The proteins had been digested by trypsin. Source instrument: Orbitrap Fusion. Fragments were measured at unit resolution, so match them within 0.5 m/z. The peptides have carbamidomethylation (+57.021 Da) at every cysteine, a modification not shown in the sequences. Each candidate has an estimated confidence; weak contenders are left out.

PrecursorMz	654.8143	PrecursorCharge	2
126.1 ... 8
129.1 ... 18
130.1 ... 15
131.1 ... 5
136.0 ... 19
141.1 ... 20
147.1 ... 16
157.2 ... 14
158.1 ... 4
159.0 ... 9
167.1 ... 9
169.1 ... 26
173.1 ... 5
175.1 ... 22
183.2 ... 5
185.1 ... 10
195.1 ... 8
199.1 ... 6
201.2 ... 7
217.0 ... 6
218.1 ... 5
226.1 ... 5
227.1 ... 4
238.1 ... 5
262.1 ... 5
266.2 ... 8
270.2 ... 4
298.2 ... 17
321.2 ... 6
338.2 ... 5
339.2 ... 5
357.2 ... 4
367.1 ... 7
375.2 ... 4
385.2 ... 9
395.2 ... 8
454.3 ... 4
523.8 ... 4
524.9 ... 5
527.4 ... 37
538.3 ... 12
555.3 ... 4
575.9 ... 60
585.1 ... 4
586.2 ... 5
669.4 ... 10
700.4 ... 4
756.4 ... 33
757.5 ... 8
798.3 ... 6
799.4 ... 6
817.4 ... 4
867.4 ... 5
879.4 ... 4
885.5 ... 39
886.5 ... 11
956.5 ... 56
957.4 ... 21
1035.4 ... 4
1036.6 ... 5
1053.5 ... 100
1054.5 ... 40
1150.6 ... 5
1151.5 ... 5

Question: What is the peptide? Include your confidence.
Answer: ASPPAESMSIYR
Reliability: high, 99%
Also possible: -

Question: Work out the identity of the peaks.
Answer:
136.0  immonium Y
141.1  b2-H2O
157.2  y1-H2O
159.0  b2
175.1  y1
238.1  b3-H2O
321.2  y2-NH3
338.2  y2
527.4  y9(2+)
538.3  y4
575.9  y10(2+)
669.4  y5
756.4  y6
757.5  y6 M+1
867.4  y7-H2O
885.5  y7
886.5  y7 M+1
956.5  y8
957.4  y8 M+1
1035.4  y9-H2O
1036.6  y9-NH3
1053.5  y9
1054.5  y9 M+1
1150.6  y10